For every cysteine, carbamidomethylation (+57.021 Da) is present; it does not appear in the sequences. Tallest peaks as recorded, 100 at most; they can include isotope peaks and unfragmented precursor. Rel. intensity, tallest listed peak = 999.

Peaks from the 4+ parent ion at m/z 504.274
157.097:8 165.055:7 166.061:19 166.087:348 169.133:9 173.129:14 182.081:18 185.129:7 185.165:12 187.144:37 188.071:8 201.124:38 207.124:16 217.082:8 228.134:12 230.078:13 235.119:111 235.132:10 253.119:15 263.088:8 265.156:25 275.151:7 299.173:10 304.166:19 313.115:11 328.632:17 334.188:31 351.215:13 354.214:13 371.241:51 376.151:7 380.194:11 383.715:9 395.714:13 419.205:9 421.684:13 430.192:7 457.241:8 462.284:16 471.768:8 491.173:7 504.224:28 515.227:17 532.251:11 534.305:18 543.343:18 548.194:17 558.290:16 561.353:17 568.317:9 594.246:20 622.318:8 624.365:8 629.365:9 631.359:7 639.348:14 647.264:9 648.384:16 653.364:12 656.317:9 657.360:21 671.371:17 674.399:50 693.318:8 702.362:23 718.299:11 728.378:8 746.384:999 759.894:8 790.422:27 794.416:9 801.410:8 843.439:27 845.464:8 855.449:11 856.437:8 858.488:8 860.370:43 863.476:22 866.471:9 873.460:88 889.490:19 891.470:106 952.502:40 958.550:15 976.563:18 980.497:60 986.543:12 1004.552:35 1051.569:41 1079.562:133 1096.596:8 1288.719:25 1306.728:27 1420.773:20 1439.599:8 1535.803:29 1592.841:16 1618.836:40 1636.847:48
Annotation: 166.087 is y1 +F | 265.156 is y2 +V | 371.241 is b3 +TIR | 534.305 is b4 +Y | 631.359 is b5 +P | 746.384 is b6 +D | 843.439 is b7 +P | 980.497 is b8 +H | 1079.562 is b9 +V | 1306.728 is b11 +KV | 1420.773 is b12 +N | 1535.803 is b13 +D | 1636.847 is b14 +T | 891.470 is y15-H2O++ | 354.214 is b3-NH3 | 728.378 is b6-H2O | 1288.719 is b11-H2O | 759.894 is b13-NH3++ | 1618.836 is b14-H2O | 866.471 is b15-H2O++ | 187.144 is a2 | 952.502 is a8 | 1051.569 is a9 | 207.124 is int(PH-CO) | 217.082 is int(DT) | 230.078 is int(ND) | 235.119 is int(PH) | 334.188 is int(PHV) | 376.151 is int(YPD) | 430.192 is int(VNDT) | 457.241 is int(KVND) | 462.284 is int(PHVK) | 532.251 is int(RYPD) | 561.353 is int(PHVKV)
Best match: TIRYPDPHVKVNDTIVF, probability 99%
Mods: none; Formula: C93H144N24O26; Calculated mass: 2013.0684 Da; Share of listed intensity explained: 70%; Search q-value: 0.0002; Protein match: Small ribosomal subunit protein eS4 (rps-4, Q9N3X2); Protein positions: 145-161; Measured neutral mass: 2013.067 Da; Stretches of unproven order: T1-R3, K10-V11

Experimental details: The sample was obtained from Caenorhabditis elegans. Digestion: chymotrypsin.